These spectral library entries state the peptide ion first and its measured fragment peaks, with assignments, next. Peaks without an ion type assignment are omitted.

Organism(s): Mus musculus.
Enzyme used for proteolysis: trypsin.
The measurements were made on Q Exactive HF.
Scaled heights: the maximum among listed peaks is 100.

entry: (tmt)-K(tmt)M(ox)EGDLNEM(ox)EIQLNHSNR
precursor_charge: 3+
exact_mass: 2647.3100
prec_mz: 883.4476
ions:
  110.072: 15  # imm. H
  112.088: 8  # imm. R-NH3
  158.093: 12  # y(1)-NH3
  175.119: 45  # y(1)
  230.171: 100  # cleaved tag
  376.195: 11  # y(3)
  513.253: 13  # y(4)
  518.282: 14  # b(5)(2+)
  587.428: 9  # b(1)
  627.297: 16  # y(5)
  696.367: 8  # b(8)(2+)
  740.380: 17  # y(6)
  851.418: 8  # y(7)-NH3
  868.441: 19  # y(7)
  971.558: 13  # b(5)-CH4SO
  981.524: 12  # y(8)
  1110.564: 12  # y(9)
  1193.600: 8  # y(10)-CH4SO
Match confidence: high, 99%

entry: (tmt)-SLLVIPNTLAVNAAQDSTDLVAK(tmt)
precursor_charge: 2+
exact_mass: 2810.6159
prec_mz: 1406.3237
ions:
  186.088: 1  # int. NA
  212.103: 5  # int. PN
  227.176: 1  # int. LL
  230.170: 31  # cleaved tag
  244.093: 1  # int. QD
  257.124: 1  # int. NAA
  285.156: 3  # int. AVN
  289.207: 4  # a(1)
  295.140: 5  # int. PNT-H2O
  313.151: 8  # int. PNT
  317.202: 20  # b(1)
  356.193: 1  # int. AVNA
  376.276: 19  # y(1)
  398.240: 1  # int. LAVN
  402.292: 11  # a(2)
  412.276: 3  # b(2)-H2O
  426.235: 3  # int. IPNT
  429.304: 1  # y(2)-H2O
  430.287: 48  # b(2)
  447.313: 21  # y(2)
  497.272: 5  # int. PNTLA
  515.376: 13  # a(3)
  525.364: 1  # b(3)-H2O
  543.371: 100  # b(3)
  546.382: 9  # y(3)
  596.342: 2  # int. PNTLAV
  614.445: 10  # a(4)
  624.429: 1  # b(4)-H2O
  642.440: 93  # b(4)
  659.466: 14  # y(4)
  727.529: 4  # a(5)
  755.524: 30  # b(5)
  774.494: 3  # y(5)
  875.539: 2  # y(6)
  962.573: 7  # y(7)
  1077.602: 3  # y(8)
  1188.637: 1  # y(9)-NH3
  1205.662: 1  # y(9)
  1276.697: 2  # y(10)
  1347.744: 1  # y(11)
  1461.779: 2  # y(12)
  1462.778: 2  # y(12) isotope
Match confidence: high, 99%

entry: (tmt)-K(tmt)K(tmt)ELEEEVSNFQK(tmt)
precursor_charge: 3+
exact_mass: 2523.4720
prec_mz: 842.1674
ions:
  101.072: 5  # imm. Q
  120.081: 7  # imm. F
  230.170: 100  # cleaved tag
  376.276: 34  # y(1)
  504.335: 8  # y(2)
  537.368: 6  # b(3)(2+)
  587.426: 4  # b(1)
  651.404: 7  # y(3)
  722.955: 8  # b(6)(2+)
  765.449: 4  # y(4)
  787.475: 13  # b(7)(2+)
  837.009: 4  # b(8)(2+)
  852.479: 9  # y(5)
  880.529: 4  # b(9)(2+)
  937.546: 6  # b(10)(2+)
Match confidence: high, 99%

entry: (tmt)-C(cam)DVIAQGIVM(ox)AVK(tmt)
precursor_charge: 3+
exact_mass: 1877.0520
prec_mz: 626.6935
ions:
  101.072: 10  # imm. Q
  143.118: 8  # int. GI-CO
  171.113: 4  # int. GI
  186.088: 9  # int. QG
  191.085: 9  # int. M(ox)A-CO
  200.103: 15  # int. AQ
  219.080: 6  # int. M(ox)A
  230.170: 50  # cleaved tag
  247.112: 8  # int. VM(ox)
  257.125: 11  # int. AQG
  318.148: 7  # int. VM(ox)A
  376.276: 88  # y(1)
  390.201: 8  # b(1)
  475.345: 52  # y(2)
  505.228: 72  # b(2)
  546.382: 59  # y(3)
  576.302: 8  # a(3)
  604.297: 100  # b(3)
  629.419: 50  # y(4)-CH4SO
  689.389: 9  # a(4)
  693.417: 12  # y(4)
  717.381: 93  # b(4)
  728.487: 28  # y(5)-CH4SO
  760.425: 4  # a(5)
  788.419: 49  # b(5)
  792.487: 6  # y(5)
  888.484: 4  # a(6)
  916.477: 23  # b(6)
  973.499: 56  # b(7)
  1058.582: 3  # a(8)
  1086.578: 6  # b(8)
Match confidence: high, 99%

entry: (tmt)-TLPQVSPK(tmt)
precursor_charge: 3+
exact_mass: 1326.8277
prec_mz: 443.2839
ions:
  101.072: 4  # imm. Q
  157.097: 5  # int. SP-CO
  183.149: 5  # int. LP-CO
  185.092: 2  # int. SP
  211.144: 2  # int. LP
  226.119: 14  # int. PQ
  230.170: 100  # cleaved tag
  237.168: 24  # y(2)(2+)
  303.223: 10  # a(1)
  331.218: 54  # b(1)
  376.276: 76  # y(1)
  416.307: 17  # a(2)
  426.291: 9  # b(2)-H2O
  473.329: 84  # y(2)
  541.356: 6  # b(3)
  560.362: 16  # y(3)
  641.420: 23  # y(4)-H2O
  659.429: 5  # y(4)
  669.414: 49  # b(4)
Match confidence: high, 99%

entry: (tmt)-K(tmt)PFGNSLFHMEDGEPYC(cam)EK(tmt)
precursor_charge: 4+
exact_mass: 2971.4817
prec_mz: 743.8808
ions:
  102.055: 2  # imm. E
  104.053: 6  # imm. M
  110.072: 100  # imm. H
  120.081: 19  # imm. F
  133.043: 3  # imm. C(cam)
  136.076: 10  # imm. Y
  227.103: 3  # int. EP
  230.170: 48  # cleaved tag
  233.096: 2  # int. ME-CO
  233.129: 23  # int. PY-CO
  257.140: 4  # int. FH-CO
  261.091: 3  # int. ME
  261.124: 6  # int. PY
  269.107: 7  # int. HM
  285.135: 5  # int. FH
  294.218: 7  # b(1)(2+)
  333.178: 2  # y(3)(2+)
  376.276: 31  # y(1)
  416.279: 3  # b(3)(2+)
  421.154: 3  # int. PYC(cam)
  444.790: 2  # b(4)(2+)
  463.236: 4  # y(5)(2+)
  487.307: 5  # y(2)-H2O
  496.290: 5  # b(9)(3+)
  501.811: 17  # b(5)(2+)
  505.319: 22  # y(2)
  513.177: 4  # int. HMED
  536.322: 8  # b(6)-H2O(2+)
  545.327: 62  # b(6)(2+)
  559.434: 6  # a(1)
  587.429: 20  # b(1)
  592.864: 6  # b(7)-H2O(2+)
  601.869: 66  # b(7)(2+)
  621.328: 3  # b(12)(3+)
  621.663: 5  # b(12)(3+) isotope
  665.350: 42  # y(3)
  675.404: 54  # b(8)(2+)
  828.414: 19  # y(4)
  925.466: 28  # y(5)
  1002.616: 3  # b(5)
  1089.651: 5  # b(6)
  1111.531: 2  # y(7)
  1174.739: 3  # a(7)
  1202.729: 6  # b(7)
  1321.808: 2  # a(8)
  1322.814: 3  # a(8) isotope
  1349.801: 8  # b(8)
Match confidence: high, 99%